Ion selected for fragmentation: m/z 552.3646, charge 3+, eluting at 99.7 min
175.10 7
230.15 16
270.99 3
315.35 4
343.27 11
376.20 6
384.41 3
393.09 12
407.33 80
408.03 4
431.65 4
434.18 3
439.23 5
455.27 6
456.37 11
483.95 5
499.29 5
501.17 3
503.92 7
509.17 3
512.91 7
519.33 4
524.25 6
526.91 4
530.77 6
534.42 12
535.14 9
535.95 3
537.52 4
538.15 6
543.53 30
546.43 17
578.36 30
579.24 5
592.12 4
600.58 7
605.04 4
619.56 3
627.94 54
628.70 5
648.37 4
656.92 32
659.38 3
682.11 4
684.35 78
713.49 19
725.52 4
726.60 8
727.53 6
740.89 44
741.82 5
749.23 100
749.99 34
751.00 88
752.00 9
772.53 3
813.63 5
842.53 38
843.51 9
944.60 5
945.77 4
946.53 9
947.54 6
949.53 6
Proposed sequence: [TMT6plex]-LLK[TMT6plex]PGGMVLLR, 99%
Mods: a TMT 6/10/11-plex tag on the N-terminus and a TMT 6/10/11-plex tag on K3; Elemental formula: C71[13C]8H141N17[15N]2O16S; Monoisotopic mass: 1654.0733 Da; Explained intensity: 46%; Source protein: tRNA N(3)-cytidine methyltransferase METTL2B (METTL2B, Q6P1Q9); Species: Homo sapiens
Fragment ions: {"y1": 175.10, "a1": 315.35, "b1": 343.27, "b3++": 407.33, "b2": 456.37, "b6++": 512.91, "precursor-H2O+++": 546.43, "b7++": 578.36, "y9++": 600.58, "b8++": 627.94, "y10++": 656.92, "b9++": 684.35, "b10++": 740.89, "b3": 813.63, "y8": 842.53, "y8 iso1": 843.51}

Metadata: The sample was taken from Homo sapiens. Sample details: fraction: 17. Proteins were cut into peptides with trypsin. Spectra were recorded on Orbitrap Fusion Lumos using CID fragmentation. Fragment masses are of low resolution, good to about 0.5 m/z.